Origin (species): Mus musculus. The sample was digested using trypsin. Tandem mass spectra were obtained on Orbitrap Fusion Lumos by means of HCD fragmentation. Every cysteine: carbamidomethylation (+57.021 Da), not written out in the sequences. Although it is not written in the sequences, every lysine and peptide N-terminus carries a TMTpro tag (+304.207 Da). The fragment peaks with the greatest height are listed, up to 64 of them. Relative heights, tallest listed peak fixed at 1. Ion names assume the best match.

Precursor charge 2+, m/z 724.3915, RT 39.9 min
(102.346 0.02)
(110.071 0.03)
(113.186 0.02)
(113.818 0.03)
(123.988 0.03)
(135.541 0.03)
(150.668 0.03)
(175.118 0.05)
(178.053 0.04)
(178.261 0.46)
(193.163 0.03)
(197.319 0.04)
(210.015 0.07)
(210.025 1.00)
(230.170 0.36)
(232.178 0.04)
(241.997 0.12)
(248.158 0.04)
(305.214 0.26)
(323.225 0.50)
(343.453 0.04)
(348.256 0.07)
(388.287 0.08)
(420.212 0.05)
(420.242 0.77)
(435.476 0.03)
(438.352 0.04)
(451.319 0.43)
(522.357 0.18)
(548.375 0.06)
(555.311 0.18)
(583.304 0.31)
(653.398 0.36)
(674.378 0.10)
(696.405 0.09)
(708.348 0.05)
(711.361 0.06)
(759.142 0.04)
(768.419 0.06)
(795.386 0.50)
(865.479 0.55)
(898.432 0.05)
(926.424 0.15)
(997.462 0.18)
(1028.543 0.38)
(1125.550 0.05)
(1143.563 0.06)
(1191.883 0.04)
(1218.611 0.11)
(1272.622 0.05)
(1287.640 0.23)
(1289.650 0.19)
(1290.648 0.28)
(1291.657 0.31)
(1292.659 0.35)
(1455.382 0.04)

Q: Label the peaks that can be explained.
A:
m/z 451.32: y1 +K
m/z 522.36: y2 +A
m/z 653.40: y3 +M
m/z 768.42: y4 +D
m/z 865.48: y5 +P
m/z 1028.54: y6 +Y
m/z 420.24: b1 +D
m/z 583.30: b2 +Y
m/z 795.39: b4 +PD
m/z 926.42: b5 +M
m/z 997.46: b6 +A
m/z 555.31: a2
m/z 898.43: a5
m/z 305.21: tag ion

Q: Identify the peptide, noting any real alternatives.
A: DYPDMAK - very high

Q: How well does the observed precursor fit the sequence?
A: Calculated m/z 724.3910 implies an error of +0.7 ppm.

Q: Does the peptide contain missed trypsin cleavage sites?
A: None.